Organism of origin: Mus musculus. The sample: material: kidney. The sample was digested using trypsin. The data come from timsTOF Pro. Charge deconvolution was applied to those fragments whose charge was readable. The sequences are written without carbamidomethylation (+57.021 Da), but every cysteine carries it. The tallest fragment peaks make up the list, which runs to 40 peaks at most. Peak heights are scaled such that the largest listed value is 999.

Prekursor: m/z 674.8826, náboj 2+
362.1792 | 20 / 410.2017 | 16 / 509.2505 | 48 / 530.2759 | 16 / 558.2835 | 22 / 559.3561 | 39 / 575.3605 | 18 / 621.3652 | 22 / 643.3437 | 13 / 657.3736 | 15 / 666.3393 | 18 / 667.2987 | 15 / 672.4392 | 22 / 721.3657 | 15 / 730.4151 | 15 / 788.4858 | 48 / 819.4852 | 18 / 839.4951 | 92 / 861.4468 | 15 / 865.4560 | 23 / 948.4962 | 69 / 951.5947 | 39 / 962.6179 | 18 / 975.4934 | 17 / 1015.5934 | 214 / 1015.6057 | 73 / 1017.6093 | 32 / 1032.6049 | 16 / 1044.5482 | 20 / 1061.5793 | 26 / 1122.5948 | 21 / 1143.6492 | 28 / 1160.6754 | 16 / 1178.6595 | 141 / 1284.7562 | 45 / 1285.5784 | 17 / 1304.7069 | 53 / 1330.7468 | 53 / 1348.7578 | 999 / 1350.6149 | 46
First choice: IGYPVM[+15.9949]IK[+86.0368]AVR - fairly confident, 90%
Elemental formula: C62H105N15O16S; Theoretical neutral mass: 1347.7584 Da; Mass error: -5.8 ppm; Cleavages seen: 4 of 10; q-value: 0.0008; Source protein: Methylcrotonoyl-CoA carboxylase subunit alpha, mitochondrial (Mccc1, Q99MR8); Protein's organism: Mus musculus; Measured neutral mass: 1347.751 Da
Marked peaks:
ion	m/z
y4	559.36
y5	672.44
y8-CH4SO	951.59
y8	1015.59
y9	1178.66
precursor	1348.76